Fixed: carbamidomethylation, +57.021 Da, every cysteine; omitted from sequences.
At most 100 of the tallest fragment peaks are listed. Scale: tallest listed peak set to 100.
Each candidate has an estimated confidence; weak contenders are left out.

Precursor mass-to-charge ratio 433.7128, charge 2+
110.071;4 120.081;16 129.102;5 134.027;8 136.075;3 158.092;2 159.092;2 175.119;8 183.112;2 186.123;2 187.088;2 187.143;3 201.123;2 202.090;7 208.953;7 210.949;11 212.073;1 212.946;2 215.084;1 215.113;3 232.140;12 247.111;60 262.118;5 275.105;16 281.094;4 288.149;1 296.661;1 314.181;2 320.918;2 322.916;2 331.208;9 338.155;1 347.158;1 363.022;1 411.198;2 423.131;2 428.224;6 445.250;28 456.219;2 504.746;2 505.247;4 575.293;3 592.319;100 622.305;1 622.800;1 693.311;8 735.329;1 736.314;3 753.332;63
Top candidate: LCFN(deam)VGR
Certainty: 0.50
Runners-up: LCFNVGR isolated at M+1 (0.50)
Either deamidation, or the instrument picked a heavier isotope.
Protein: WD repeat-containing protein 20 (WDR20, Q8TBZ3) | Protein positions: 65-71 | Taxon: Homo sapiens | Measured neutral mass: 865.411 Da
Labelled peaks for the leading candidate: y1+ (175.12) | y2+ (232.14) | y3+ (331.21) | y6+ (753.33) | y1-NH3+ (158.09) | y2-NH3+ (215.11) | y3-NH3+ (314.18) | y4-H2O+ (428.22) | y6-NH3+ (736.31) | internal CFN(deam) (423.13) | imm. F (120.08)

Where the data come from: Sample from Homo sapiens. The peptides come from proteins digested with trypsin. Fragmentation method: HCD.